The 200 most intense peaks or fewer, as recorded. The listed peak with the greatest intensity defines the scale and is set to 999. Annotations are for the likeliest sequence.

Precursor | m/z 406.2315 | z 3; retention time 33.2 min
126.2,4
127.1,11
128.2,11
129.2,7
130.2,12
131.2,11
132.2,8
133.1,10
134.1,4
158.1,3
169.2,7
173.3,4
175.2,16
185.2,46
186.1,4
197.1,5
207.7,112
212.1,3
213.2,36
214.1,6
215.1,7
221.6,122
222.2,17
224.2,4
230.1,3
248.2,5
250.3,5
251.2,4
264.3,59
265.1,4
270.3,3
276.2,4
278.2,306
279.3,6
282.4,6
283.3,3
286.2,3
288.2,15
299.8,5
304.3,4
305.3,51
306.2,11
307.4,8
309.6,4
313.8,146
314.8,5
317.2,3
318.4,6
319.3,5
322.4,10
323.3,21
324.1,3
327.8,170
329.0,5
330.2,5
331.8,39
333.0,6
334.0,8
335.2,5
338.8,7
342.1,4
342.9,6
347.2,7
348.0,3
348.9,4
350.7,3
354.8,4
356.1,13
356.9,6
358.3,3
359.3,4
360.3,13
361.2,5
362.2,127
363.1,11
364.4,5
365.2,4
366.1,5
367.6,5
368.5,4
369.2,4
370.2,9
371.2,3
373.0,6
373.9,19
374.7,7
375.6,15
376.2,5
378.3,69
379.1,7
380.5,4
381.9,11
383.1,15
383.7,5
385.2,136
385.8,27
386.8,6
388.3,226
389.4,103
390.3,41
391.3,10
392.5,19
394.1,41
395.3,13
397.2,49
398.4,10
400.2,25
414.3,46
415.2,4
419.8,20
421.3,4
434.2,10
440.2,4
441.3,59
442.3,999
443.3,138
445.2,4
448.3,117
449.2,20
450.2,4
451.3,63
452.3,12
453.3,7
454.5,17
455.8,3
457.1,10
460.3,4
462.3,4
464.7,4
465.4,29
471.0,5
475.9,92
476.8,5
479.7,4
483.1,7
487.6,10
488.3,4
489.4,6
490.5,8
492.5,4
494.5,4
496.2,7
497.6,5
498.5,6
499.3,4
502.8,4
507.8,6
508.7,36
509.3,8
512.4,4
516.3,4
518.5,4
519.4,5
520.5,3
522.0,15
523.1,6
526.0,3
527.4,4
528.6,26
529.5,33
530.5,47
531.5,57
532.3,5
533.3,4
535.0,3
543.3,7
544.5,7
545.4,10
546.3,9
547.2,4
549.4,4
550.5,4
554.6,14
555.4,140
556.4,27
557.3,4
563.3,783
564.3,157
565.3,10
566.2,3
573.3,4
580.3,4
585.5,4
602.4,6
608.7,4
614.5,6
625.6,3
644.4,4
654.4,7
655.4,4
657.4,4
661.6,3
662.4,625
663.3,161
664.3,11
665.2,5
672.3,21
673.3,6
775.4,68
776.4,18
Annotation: [(448.3, "y3 +C[Carbamidomethyl]IR"), (563.3, "y4 +D"), (662.4, "y5 +V"), (331.8, "y5 2+"), (775.4, "y6 +I"), (388.3, "y6 2+"), (442.3, "b1 +[TMTpro]-H"), (221.6, "b1 2+"), (555.4, "b2 +I"), (278.2, "b2 2+"), (327.8, "b3 2+ +V"), (385.2, "b4 2+ +D"), (465.4, "b5 2+ +C[Carbamidomethyl]"), (414.3, "a1"), (443.3, "b1 isotope"), (449.2, "y3 isotope"), (556.4, "b2 isotope"), (564.3, "y4 isotope"), (663.3, "y5 isotope"), (776.4, "y6 isotope")]
Likeliest peptide: [TMTpro]-HIVDC[Carbamidomethyl]IR (prob. 99%)
Mods: a TMTpro tag on the N-terminus and carbamidomethylation on C5; Formula: C46[13C]7H90N14[15N]2O14S; Intensity explained: 64%; Observed mass: 1215.673 Da; Order not fixed by the main ion series: I6-R7

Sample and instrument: Biological source: Homo sapiens. Proteins were digested with trypsin. Instrument = Orbitrap Eclipse; fragmentation = CID. Fragment masses are of low resolution, good to about 0.5 m/z.